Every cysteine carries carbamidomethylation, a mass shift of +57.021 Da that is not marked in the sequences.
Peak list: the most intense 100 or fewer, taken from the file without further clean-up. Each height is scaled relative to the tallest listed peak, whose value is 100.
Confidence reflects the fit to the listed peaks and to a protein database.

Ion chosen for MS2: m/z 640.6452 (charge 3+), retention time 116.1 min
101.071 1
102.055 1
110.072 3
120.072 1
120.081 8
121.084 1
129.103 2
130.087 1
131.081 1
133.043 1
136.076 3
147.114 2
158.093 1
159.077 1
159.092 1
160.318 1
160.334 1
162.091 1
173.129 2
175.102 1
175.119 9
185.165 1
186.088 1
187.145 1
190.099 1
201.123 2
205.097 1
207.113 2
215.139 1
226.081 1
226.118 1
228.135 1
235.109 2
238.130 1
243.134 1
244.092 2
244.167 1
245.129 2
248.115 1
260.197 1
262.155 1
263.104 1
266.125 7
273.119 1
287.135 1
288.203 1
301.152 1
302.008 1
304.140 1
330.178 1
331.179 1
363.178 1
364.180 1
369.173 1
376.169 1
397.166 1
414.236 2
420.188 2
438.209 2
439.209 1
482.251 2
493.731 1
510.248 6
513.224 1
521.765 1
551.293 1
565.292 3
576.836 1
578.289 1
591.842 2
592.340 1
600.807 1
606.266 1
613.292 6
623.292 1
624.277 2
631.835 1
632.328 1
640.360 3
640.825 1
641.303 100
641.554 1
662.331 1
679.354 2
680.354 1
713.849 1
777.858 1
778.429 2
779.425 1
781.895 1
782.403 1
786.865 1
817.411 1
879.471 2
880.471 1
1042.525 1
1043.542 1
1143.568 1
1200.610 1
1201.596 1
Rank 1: FSIENEGTYTVQIHD[Dehydrated]GK, fairly high
Modified residues: dehydration on D15; Precursor mass error: +4.0 ppm; Matched intensity: 19%; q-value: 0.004; Protein's organism: Homo sapiens; Observed mass: 1918.914 Da; Order taken from the database: F1-S2, E4-E6, D15-G16
Matched peaks:
* 101.071 = imm Q
* 102.055 = imm E
* 110.072 = imm H
* 120.081 = imm F
* 121.084 = imm F 13C
* 129.103 = y1-H2O
* 130.087 = y1-NH3
* 136.076 = imm Y
* 147.114 = y1
* 207.113 = a2
* 235.109 = b2
* 301.152 = y3
* 330.178 = b3-H2O
* 331.179 = b3-H2O 13C
* 438.209 = y4
* 439.209 = y4 13C
* 521.765 = y9(2+)
* 551.293 = y5
* 600.807 = y11(2+)
* 662.331 = y6-NH3
* 679.354 = y6
* 680.354 = y6 13C
* 713.849 = y13-NH3(2+)
* 777.858 = y14-H2O(2+)
* 778.429 = y7
* 786.865 = y14(2+)
* 879.471 = y8
* 880.471 = y8 13C
* 1042.525 = y9
* 1143.568 = y10
* 1200.610 = y11

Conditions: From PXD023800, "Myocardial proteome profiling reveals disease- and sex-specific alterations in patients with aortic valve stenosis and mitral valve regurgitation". The biological source of the sample is Homo sapiens. Sample details: run type: pooled QC; method: Q Exactive HF-X, label-free data-dependent acquisition, unfractionated. The proteins underwent trypsin digestion. How were the ions fragmented? By HCD.